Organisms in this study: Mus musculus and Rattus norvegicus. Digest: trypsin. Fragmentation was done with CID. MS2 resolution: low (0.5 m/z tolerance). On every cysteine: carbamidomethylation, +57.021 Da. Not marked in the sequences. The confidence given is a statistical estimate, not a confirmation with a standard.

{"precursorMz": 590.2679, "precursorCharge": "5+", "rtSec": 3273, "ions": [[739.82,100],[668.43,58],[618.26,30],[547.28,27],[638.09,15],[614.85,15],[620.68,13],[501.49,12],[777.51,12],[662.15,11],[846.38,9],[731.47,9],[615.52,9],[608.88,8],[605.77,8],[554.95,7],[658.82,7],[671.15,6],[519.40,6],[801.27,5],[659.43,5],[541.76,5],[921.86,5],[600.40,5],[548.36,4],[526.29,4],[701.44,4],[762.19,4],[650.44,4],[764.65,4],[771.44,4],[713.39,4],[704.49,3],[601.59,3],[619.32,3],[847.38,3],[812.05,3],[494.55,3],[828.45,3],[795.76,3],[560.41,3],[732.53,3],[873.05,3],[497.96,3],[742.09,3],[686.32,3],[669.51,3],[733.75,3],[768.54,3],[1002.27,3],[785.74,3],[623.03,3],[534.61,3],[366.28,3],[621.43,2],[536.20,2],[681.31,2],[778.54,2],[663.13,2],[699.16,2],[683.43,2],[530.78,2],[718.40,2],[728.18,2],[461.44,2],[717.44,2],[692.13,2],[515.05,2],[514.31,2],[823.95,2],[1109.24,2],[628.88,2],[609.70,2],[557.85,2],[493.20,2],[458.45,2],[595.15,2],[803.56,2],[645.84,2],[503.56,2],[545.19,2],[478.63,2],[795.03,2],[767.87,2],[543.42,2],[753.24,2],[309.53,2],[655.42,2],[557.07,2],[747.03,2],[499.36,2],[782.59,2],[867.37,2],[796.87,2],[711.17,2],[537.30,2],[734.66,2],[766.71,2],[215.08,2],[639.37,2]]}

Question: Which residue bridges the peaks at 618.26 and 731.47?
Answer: Peak-to-peak difference 113.21; matches leucine or isoleucine (L/I), residue mass 113.08.

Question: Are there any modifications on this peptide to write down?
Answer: No modifications to list.

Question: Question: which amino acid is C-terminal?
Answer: Lysine [K].

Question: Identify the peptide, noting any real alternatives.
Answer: KNHEMFEGNDKYEGYCVDLASEIAK
Certainty: confident, 99%
Alternatives: n/a

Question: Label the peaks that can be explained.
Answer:
- 547.28: y5
- 618.26: y6
- 731.47: y7
- 846.38: y8
- 668.43: b16+++
- 739.82: b18+++
- 777.51: b19+++
- 713.39: y7-H2O
- 828.45: y8-H2O
- 614.85: b15+++ or y16-H2O+++
- 548.36: y5 M+1
- 619.32: y6 M+1
- 732.53: y7 M+1
- 847.38: y8 M+1

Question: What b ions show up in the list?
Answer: b16, b18 and b19.

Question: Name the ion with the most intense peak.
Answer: mz=739.82; ion=b18+++; description=the first 18 residues (KNHEMFEGNDKYEGYCVD), charge 3+

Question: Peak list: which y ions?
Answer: y5, y6, y7 and y8.

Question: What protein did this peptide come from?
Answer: Glutamate receptor 4 (Gria4, Q9Z2W8, Mus musculus), residues 432 to 456; the same sequence is also encoded elsewhere (other genes: 2).